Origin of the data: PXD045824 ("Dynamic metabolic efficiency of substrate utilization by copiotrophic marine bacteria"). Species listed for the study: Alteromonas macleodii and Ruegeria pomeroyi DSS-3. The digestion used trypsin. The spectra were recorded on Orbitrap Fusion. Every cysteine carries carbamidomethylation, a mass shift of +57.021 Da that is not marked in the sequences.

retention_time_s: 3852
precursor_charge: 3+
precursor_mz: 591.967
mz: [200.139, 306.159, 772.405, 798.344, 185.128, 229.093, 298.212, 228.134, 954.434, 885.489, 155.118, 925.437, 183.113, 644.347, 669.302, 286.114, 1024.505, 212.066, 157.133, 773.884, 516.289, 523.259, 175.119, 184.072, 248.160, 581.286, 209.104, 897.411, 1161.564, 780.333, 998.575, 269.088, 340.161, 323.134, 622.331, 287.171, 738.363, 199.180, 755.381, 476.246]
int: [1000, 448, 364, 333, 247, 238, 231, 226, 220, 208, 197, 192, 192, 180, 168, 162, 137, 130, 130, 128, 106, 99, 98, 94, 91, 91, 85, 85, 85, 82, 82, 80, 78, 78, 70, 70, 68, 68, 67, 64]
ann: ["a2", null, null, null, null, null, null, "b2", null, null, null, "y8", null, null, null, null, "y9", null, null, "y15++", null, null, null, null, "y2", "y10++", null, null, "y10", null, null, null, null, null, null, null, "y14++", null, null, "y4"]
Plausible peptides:
  NIASGVAHVNSTFNNTK | probable
Chemical formula: C75H120N24O26 | Theoretical neutral mass: 1772.8806 Da | Bond coverage: 7 of 16 | Protein: Small ribosomal subunit protein uS11 (rpsK, Q5LW33) | Protein's organism: Ruegeria pomeroyi